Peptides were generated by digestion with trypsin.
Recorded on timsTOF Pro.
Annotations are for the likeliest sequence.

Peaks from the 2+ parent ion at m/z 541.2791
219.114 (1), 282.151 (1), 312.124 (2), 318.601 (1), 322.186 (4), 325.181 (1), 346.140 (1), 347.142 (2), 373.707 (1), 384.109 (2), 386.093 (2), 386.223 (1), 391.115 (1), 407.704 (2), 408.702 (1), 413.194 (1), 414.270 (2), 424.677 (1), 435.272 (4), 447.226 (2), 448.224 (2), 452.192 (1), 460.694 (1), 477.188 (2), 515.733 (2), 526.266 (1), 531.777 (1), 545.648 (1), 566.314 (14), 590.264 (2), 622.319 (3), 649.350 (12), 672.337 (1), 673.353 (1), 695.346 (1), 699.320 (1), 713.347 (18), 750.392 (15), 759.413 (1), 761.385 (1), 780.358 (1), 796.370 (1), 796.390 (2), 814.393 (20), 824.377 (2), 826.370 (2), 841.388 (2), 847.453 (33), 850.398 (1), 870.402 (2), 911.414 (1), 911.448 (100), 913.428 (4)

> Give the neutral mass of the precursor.
Take the m/z, subtract 1.00728, multiply what remains by 2, and you get 1080.544 Da.

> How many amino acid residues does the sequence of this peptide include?
9 residues long.

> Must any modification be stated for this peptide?
Yes, oxidation on M5.

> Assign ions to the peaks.
911.45 y7+
847.45 y7-CH4SO+
814.39 y6+
713.35 y5+
750.39 y6-CH4SO+
566.31 y4+
649.35 y5-CH4SO+
435.27 y3+
322.19 y2+
590.26 int. PTM[Oxidation]ML
447.23 y7-H2O++
407.70 y6++
796.39 y6-H2O+
346.14 int. PTM[Oxidation]

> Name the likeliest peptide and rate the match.
GIPTM[Oxidation]MLFR
Conf.: 0.95
Other contenders: nothing close

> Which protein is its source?
Thioredoxin (CCNA_03653, A0A0H3CDN9), residues 73 to 81.

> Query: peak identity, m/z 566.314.
The peak at m/z 566.314 is the ion y4+, which here means the last 4 residues (MLFR), charge 1+.